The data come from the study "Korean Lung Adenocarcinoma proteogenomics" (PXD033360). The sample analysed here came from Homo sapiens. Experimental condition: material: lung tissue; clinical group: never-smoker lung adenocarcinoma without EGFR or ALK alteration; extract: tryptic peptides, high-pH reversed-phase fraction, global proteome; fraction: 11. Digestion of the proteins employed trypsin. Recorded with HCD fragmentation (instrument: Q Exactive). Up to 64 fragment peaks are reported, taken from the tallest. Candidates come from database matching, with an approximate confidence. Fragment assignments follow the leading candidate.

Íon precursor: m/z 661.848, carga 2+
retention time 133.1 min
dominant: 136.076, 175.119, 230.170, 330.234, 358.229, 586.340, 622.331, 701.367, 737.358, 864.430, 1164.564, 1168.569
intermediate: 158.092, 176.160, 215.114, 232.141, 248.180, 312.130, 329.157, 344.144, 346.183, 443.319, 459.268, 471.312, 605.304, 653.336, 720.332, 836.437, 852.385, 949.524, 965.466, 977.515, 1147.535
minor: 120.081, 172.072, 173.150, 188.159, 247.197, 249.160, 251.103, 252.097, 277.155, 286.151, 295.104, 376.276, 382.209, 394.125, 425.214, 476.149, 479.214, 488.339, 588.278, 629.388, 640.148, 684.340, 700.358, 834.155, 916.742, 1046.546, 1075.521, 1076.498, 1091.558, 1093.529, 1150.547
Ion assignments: 175.119 y(1) +R; 232.141 y(2) +G; 346.183 y(3) +N; 459.268 y(4) +L; 622.331 y(5) +Y; 737.358 y(6) +D; 852.385 y(7) +D; 965.466 y(8) +L; 358.229 b(1) +[+229.1629]-Q; 471.312 b(2) +L; 586.340 b(3) +D; 701.367 b(4) +D; 864.430 b(5) +Y; 977.515 b(6) +L; 1091.558 b(7) +N; 158.092 y(1)-NH3; 215.114 y(2)-NH3; 329.157 y(3)-NH3; 605.304 y(5)-NH3; 720.332 y(6)-NH3; 684.340 b(4)-NH3; 330.234 a(1); 443.319 a(2); 836.437 a(5); 949.524 a(6); 653.336 precursor-NH3²⁺; 172.072 int. NG; 249.160 int. YL-CO; 277.155 int. YL; 344.144 int. LDD; 394.125 int. DDY; 136.076 imm(Y); 230.170 tag ion
Hits:
#1 [+229.1629]-QLDDYLNGR: secure
Modifications: a TMT 6/10/11-plex tag on the N-terminus
Molecular formula: C54[13C]4H92N15[15N]O19
Theoretical neutral mass: 1321.6829 Da
Explained intensity: 78%
Backbone bonds with an ion: 8 of 8
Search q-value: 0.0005
Measured neutral mass: 1321.681 Da
Specificity: one end was not made by the enzyme